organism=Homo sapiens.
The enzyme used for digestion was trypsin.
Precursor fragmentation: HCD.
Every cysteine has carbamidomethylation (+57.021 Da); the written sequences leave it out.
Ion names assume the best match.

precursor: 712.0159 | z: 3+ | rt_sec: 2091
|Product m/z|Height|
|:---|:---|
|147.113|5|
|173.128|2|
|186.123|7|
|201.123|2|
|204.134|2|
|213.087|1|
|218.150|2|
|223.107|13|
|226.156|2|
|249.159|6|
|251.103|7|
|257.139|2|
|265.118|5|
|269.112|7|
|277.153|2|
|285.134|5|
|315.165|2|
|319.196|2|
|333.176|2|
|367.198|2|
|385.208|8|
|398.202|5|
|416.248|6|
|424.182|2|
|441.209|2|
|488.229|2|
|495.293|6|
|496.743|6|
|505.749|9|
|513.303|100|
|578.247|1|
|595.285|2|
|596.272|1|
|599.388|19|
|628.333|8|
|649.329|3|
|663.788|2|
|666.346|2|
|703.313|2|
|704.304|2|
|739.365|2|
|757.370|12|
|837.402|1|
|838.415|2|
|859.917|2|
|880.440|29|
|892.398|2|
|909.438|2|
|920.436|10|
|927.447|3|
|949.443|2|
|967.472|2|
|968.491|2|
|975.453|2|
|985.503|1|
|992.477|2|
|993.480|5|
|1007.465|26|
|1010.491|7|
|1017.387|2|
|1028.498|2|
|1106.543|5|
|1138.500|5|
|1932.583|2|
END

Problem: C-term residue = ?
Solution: K = lysine.

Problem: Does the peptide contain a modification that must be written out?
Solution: Yes, namely carbamylation on the N-terminus.

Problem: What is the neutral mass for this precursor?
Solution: Taking the proton mass 1.00728 off the m/z and then multiplying by 3 gives 2133.026 Da.

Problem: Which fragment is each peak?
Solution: 147.113 = y(1)+, 218.150 = y(2)+, 319.196 = y(3)+, 416.248 = y(4)+, 513.303 = y(5)+, 628.333 = y(6)+, 757.370 = y(7)+, 920.436 = y(8)+, 1007.465 = y(9)+, 1106.543 = y(10)+, 838.415 = y(16)++, 927.447 = b(9)+, 1028.498 = b(10)+, 201.123 = y(2)-NH3+, 495.293 = y(5)-H2O+, 739.365 = y(7)-H2O+, 595.285 = y(11)-H2O++, 441.209 = b(4)-H2O+, 666.346 = b(6)-H2O+, 909.438 = b(9)-H2O+, 1010.491 = b(10)-H2O+, 505.749 = b(10)-H2O++, 186.123 = internal-GK, 213.087 = internal-DP, 223.107 = internal-SY-CO, 226.156 = internal-KP, 251.103 = internal-SY, 367.198 = internal-PPTA, 398.202 = internal-PKGD

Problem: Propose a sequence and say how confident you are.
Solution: [+43.0058]-ETGKPKGDATVSYEDPPTAK (prob. 95%) or ETGKPK[+43.0058]GDATVSYEDPPTAK (prob. 5%)

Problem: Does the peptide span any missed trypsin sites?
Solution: Cleavage was missed after K6, for a total of 1.

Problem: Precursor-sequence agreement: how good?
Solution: Calculated m/z: 712.0148; error: +1.5 ppm.

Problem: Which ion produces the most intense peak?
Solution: The ion observed at m/z 513.303 is y(5)+. It represents the last 5 residues (PPTAK), charge 1+.

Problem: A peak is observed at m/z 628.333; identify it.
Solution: The peak at m/z 628.333 belongs to y(6)+, i.e. the last 6 residues (DPPTAK), charge 1+.